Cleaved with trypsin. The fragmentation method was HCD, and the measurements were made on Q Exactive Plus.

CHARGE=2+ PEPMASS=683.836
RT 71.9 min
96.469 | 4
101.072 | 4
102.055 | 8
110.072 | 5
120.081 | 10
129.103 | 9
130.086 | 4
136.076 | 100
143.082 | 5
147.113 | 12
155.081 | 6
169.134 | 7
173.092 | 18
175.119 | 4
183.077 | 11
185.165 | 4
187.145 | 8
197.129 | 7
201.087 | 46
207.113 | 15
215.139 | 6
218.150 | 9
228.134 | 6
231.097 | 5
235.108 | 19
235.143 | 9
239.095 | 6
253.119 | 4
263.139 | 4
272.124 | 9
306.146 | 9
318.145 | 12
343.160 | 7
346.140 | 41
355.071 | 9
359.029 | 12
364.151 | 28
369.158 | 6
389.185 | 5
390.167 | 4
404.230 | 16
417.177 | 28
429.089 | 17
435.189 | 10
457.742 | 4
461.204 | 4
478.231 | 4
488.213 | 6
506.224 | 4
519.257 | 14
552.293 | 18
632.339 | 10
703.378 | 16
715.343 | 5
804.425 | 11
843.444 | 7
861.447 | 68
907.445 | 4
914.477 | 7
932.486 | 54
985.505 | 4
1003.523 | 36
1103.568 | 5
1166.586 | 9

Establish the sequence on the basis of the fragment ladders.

Precursor record: m/z 683.836 | charge 2+ | neutral mass 1365.657 Da.

Reading from the C-terminal end, the y series starts at water plus a proton (19.018):
y1 147.113: +128.095 = K
y2 218.150: +71.037 = A
y3 404.230: +186.080 = W
y4 519.257: +115.027 = D
y5 632.339: +113.082 = L/I
y6 703.378: +71.039 = A
y7 804.425: +101.047 = T
y8 861.447: +57.022 = G
y9 932.486: +71.039 = A
y10 1003.523: +71.037 = A
y11 1166.586: +163.063 = Y
What is left from the last y ion to MH+: 200.08 = a gap, perhaps A + E

We read the b series from the N-terminus, starting from a proton (1.007):
b2 201.087: +200.080 = a gap, perhaps A + E
b3 364.151: +163.064 = Y
b4 435.189: +71.038 = A
b5 506.224: +71.035 = A

What the steps support is [gap 200.080]YAAGTALDWAK; they leave the rest open. L is written for L/I.

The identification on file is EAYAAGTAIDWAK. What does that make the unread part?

EA accounts for the 200.080 gap (calc. 200.080).
Total: 1365.656 Da calculated, 1365.657 Da from the precursor.

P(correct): 99%
Fragment ions: {"147.113": "y1 +K", "218.150": "y2 +A", "404.230": "y3 +W", "519.257": "y4 +D", "632.339": "y5 +I", "703.378": "y6 +A", "804.425": "y7 +T", "861.447": "y8 +G", "932.486": "y9 +A", "1003.523": "y10 +A", "1166.586": "y11 +Y", "201.087": "b2 +EA", "364.151": "b3 +Y", "435.189": "b4 +A", "506.224": "b5 +A", "129.103": "y1-H2O", "130.086": "y1-NH3", "843.444": "y8-H2O", "914.477": "y9-H2O", "457.742": "y9-H2O++", "985.505": "y10-H2O", "183.077": "b2-H2O", "346.140": "b3-H2O", "417.177": "b4-H2O", "488.213": "b5-H2O", "102.055": "a1", "173.092": "a2", "478.231": "a5", "143.082": "int. AA", "207.113": "int. AY-CO", "235.108": "int. AY", "306.146": "int. AYA", "136.076": "imm Y"}